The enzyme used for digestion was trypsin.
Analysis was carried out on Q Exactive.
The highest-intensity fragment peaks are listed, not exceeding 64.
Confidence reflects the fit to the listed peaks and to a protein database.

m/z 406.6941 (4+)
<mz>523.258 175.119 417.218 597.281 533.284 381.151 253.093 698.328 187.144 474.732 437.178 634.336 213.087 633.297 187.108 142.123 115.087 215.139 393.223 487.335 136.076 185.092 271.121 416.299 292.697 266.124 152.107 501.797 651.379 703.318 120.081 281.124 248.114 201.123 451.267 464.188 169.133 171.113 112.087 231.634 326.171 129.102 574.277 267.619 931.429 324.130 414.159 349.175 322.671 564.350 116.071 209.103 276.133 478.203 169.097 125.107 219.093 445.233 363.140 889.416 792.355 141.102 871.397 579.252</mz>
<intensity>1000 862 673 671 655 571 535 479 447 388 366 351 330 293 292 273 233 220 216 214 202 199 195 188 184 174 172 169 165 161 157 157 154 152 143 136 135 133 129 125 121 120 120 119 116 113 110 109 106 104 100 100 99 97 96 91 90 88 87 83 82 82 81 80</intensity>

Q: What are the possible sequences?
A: GAHDPTPDLEEMRR
Reliability: confident

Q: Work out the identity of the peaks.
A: y(8)^2 = 523.26, y(1) = 175.12, y(6)^2 = 417.22, b(4) = 381.15, y(7)^2 = 474.73, b(3) = 266.12, y(5)-17 = 703.32, b(6)-18^2 = 281.12, b(3)-18 = 248.11, immonium R-17 = 112.09, y(3)^2 = 231.63, internal PDL = 326.17, y(4)-17 = 574.28, y(7)-17 = 931.43, internal AHD = 324.13, y(8)^3 = 349.18, b(5) = 478.20, y(3)-17 = 445.23, b(4)-18 = 363.14, b(6) = 579.25